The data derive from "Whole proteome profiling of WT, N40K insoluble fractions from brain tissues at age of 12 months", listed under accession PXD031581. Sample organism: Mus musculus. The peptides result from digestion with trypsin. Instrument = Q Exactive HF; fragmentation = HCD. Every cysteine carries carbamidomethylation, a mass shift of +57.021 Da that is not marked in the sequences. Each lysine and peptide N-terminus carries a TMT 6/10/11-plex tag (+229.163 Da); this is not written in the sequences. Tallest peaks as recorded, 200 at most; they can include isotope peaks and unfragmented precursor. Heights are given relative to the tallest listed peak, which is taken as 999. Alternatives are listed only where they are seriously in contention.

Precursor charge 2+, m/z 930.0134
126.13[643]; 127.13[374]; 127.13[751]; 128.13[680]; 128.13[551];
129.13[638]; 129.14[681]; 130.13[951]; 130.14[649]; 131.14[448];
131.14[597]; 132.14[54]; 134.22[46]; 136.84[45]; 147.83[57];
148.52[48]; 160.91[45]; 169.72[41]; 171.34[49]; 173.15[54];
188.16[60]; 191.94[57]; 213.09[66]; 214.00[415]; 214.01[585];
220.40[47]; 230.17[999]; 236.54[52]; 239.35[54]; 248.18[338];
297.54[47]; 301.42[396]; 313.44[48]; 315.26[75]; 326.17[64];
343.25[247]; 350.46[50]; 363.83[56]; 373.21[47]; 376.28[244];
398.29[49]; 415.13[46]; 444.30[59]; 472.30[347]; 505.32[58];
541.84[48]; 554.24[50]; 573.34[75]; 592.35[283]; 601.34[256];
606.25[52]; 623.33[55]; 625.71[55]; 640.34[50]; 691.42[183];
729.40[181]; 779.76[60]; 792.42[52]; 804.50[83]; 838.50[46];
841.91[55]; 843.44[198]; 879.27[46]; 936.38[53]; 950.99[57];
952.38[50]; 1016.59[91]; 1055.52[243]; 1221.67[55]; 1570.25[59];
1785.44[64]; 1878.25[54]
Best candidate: LEEQNPDIVSEK (0.99)
Formula: C75[13C]8H137N17[15N]2O28
Mass error: +1.8 ppm
Intensity explained: 74%
Cleavages seen: 10 of 11
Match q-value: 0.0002
Source protein: Tyrosine-protein kinase JAK1 (Jak1, P52332)
Neutral mass: 1858.012 Da
Residues whose order the peaks leave open: P6-D7
Peak annotations: 126.13 reporter | 127.13 reporter | 127.13 reporter | 128.13 reporter | 128.13 reporter | 129.13 reporter | 129.14 reporter | 130.13 reporter | 130.14 reporter | 131.14 reporter | 131.14 reporter | 132.14 reporter isotope | 230.17 whole tag | 315.26 a1 | 326.17 internal PDI | 343.25 b1 | 376.28 y1 | 444.30 a2 | 472.30 b2 | 505.32 y2 | 573.34 a3 | 592.35 y3 | 601.34 b3 | 691.42 y4 | 729.40 b4 | 804.50 y5 | 843.44 b5 | 1016.59 y7 | 1055.52 b7